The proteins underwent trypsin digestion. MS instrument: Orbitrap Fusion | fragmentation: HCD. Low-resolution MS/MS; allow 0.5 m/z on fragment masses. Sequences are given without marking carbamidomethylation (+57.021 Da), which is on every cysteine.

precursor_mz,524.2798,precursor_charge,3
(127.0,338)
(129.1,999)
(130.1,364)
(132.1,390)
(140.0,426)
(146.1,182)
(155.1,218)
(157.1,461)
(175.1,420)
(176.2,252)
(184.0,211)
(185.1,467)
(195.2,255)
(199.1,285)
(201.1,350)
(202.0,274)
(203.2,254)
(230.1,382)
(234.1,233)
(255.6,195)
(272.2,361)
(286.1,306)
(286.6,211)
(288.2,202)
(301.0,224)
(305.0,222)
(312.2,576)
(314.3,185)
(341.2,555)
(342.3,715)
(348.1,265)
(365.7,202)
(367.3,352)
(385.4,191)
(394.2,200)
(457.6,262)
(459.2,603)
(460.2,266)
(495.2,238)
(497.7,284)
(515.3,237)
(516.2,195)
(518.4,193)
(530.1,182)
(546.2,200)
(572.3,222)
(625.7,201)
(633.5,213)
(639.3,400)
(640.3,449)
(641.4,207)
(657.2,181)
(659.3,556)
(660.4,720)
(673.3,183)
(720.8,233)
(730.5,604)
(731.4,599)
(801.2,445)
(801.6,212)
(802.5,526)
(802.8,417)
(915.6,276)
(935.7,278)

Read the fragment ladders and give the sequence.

The neutral mass of the precursor (m/z 524.2798, 3+) is 1569.818 Da.

y-ion series, C-terminus onward, starting at 19.018 (water plus a proton):
y1 175.1: +156.1 = R
y2 312.2: +137.1 = H
y3 459.2: +147.0 = F
y4 572.3: +113.1 = L/I
y5 659.3: +87.0 = S
y6 730.5: +71.2 = A
y7 801.2: +70.7 = A
Subtracting the last y ion from MH+: 769.6 = a gap that this step does not resolve

The b ions, taken from the N-terminus, build up from a proton (1.007):
b2 230.1: +229.1 = a gap that could be D + N, or K/Q + T
b? 515.3: +285.2 = a gap that could be E + R, or V + W
b? 657.2: +141.9 = perhaps A + A

b 657.2 plus y 801.2 differs from the neutral mass plus two protons by 113.4 = L/I

The steps fix <229.1><285.2><141.9>LAASLFHR, where a mass stands for residues that they leave open. Mass does not tell L from I, so L stands for either.

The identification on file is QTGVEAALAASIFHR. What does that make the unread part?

229.1: QT, 229.106 by calculation
285.2: GVE, 285.132 by calculation
141.9: AA, 142.074 by calculation
Calculated mass 1569.826 Da; observed 1569.818 Da.

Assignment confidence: 99%
Assigned peaks: 730.5 y6, 459.2 y3, 312.2 y2, 659.3 y5, 801.2 y7, 175.1 y1, 230.1 b2, 457.6 y8^2+, 515.3 b5, 572.3 y4, 286.6 y4^2+, 365.7 y6^2+, 518.4 precursor-H2O^3+, 657.2 b7